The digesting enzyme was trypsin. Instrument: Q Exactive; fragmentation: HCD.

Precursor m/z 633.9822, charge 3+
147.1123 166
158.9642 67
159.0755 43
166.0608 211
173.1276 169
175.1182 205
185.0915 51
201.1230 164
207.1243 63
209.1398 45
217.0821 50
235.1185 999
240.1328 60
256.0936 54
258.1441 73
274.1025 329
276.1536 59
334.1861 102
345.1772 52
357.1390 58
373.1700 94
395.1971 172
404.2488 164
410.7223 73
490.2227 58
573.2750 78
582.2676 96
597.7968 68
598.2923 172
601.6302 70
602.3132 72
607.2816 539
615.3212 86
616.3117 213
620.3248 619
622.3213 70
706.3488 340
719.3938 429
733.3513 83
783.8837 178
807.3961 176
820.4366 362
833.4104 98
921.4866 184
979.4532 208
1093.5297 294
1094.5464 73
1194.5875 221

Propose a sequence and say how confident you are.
{"PHVTGDVTGDTTVSEKEK": "99%"}

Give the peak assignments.
- 235.12: b2
- 620.32: y5
- 607.28: b6
- 719.39: y6
- 820.44: y7
- 706.35: b7
- 274.10: int TGD
- 1093.53: y10
- 1194.59: y11
- 979.45: b10
- 921.49: y8
- 783.88: y15²⁺
- 807.40: b8
- 395.20: b8-H2O²⁺
- 173.13: int VT-CO
- 147.11: y1
- 404.25: y3
- 201.12: int VT
- 334.19: b3
- 833.41: y16²⁺
- 582.27: b12-H2O²⁺
- 373.17: int VTGD
- 733.35: y14²⁺
- 410.72: y7²⁺
- 258.14: y2-H2O
- 602.31: y5-H2O
- 601.63: y17³⁺
- 597.80: y11²⁺
- 207.12: a2
- 276.15: y2
- 490.22: b10²⁺
- 256.09: int TGD-H2O
- 345.18: int SEK
- 217.08: int DT
- 159.08: int TG